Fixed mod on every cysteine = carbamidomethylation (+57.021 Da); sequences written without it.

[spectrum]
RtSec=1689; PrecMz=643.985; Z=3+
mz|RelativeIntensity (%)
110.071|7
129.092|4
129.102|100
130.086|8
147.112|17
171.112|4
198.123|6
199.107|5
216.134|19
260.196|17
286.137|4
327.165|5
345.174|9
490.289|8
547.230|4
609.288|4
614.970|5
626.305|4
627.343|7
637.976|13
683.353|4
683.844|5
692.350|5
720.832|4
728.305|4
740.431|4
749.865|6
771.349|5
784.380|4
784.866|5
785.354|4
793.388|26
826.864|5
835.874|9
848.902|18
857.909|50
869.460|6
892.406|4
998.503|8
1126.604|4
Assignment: SKESDQEKEELHTELK
Match confidence: 99%
Competing matches: none
PTMs: none | Formula: C80H132N22O33 | Bonds covered: 14 of 15 | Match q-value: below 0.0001 | Taxon: Marchantia polymorpha | Stretches of unproven order: Q6-E7
Fragment matches:
mz,ion
110.07,imm H
129.10,y1-H2O
130.09,y1-NH3
147.11,y1
198.12,b2-H2O
199.11,b2-NH3
216.13,b2
260.20,y2
327.17,b3-H2O
345.17,b3
490.29,y4
547.23,b5
614.97,y15 3+
627.34,y5
637.98,precursor-H2O 3+
683.35,y11-H2O 2+
683.84,y11-NH3 2+
692.35,y11 2+
720.83,b12 2+
740.43,y6
749.87,y12 2+
771.35,b13 2+
784.38,y13-H2O 2+
784.87,y13-NH3 2+
793.39,y13 2+
826.86,b14-H2O 2+
835.87,b14 2+
848.90,y14-H2O 2+
857.91,y14 2+
869.46,y7
892.41,b15 2+
998.50,y8
1126.60,y9

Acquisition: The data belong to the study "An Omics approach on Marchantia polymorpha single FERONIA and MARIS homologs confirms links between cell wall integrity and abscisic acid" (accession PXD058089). Species sampled: Marchantia polymorpha. Recorded for this sample: run type: fraction series; material: thallus with rhizoids; pooled conditions: Tak-1, Tak-2, Mpfer-1, Mpmri-1; extract: strong cation exchange fractionation; fraction: SCX fraction 8. The proteins had been digested by trypsin. Mass spectrometer: Q Exactive Plus. Fragmentation method: HCD.